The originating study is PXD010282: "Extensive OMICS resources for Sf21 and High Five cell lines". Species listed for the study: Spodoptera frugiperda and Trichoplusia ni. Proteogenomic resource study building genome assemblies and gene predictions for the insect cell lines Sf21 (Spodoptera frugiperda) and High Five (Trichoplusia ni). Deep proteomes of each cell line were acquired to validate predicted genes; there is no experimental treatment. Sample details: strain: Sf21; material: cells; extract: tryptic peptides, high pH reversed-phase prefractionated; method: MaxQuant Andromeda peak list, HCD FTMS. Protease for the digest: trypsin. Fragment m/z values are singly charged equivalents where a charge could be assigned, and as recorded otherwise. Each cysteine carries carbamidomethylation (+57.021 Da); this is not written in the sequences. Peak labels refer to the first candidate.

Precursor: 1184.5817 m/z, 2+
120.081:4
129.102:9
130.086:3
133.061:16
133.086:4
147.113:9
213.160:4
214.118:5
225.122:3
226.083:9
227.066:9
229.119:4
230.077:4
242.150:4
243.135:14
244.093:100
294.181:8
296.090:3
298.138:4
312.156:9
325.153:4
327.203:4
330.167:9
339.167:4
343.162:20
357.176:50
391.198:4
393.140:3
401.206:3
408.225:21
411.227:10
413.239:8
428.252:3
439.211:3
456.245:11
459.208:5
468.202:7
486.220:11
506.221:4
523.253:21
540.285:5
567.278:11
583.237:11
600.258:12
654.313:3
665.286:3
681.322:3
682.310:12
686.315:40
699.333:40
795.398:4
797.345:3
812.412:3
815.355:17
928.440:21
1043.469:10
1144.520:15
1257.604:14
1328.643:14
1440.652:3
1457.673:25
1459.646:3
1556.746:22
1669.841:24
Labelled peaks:
* 147.11 = y1
* 294.18 = y2
* 408.23 = y3
* 523.25 = y4
* 686.32 = y5
* 815.36 = y6
* 928.44 = y7
* 1043.47 = y8
* 1144.52 = y9
* 1257.60 = y10
* 1328.64 = y11
* 1457.67 = y12
* 1556.75 = y13
* 1669.84 = y14
* 244.09 = b2
* 357.18 = b3
* 486.22 = b4
* 600.26 = b5
* 699.33 = b6
* 812.41 = b7
* 129.10 = y1-H2O
* 130.09 = y1-NH3
* 391.20 = y3-NH3
* 506.22 = y4-NH3
* 797.35 = y6-H2O
* 1440.65 = y12-NH3
* 226.08 = b2-H2O
* 227.07 = b2-NH3
* 339.17 = b3-H2O
* 468.20 = b4-H2O
* 583.24 = b5-NH3
* 681.32 = b6-H2O
* 682.31 = b6-NH3
* 795.40 = b7-NH3
* 213.16 = int. VL
* 214.12 = int. NV
* 225.12 = int. LE-H2O
* 229.12 = int. VE
* 230.08 = int. DN
* 242.15 = int. QL
* 243.14 = int. LE
* 312.16 = int. ITD-H2O
* 325.15 = int. ENV-H2O
* 327.20 = int. NVL
* 330.17 = int. ITD
* 343.16 = int. ENV
* 393.14 = int. YDN
* 401.21 = int. AITD
* 413.24 = int. LVEA
* 456.25 = int. LENV
* 459.21 = int. TDLE
* 120.08 = imm(F)
Hits:
* DQLENVLVEAITDLEYDNFK (confidence 0.99)
Molecular formula: C105H162N24O38
Calculated monoisotopic mass: 2367.1482 Da
Mass error: +0.3 ppm
Share of listed intensity explained: 91%
Cleavages seen: 18 of 19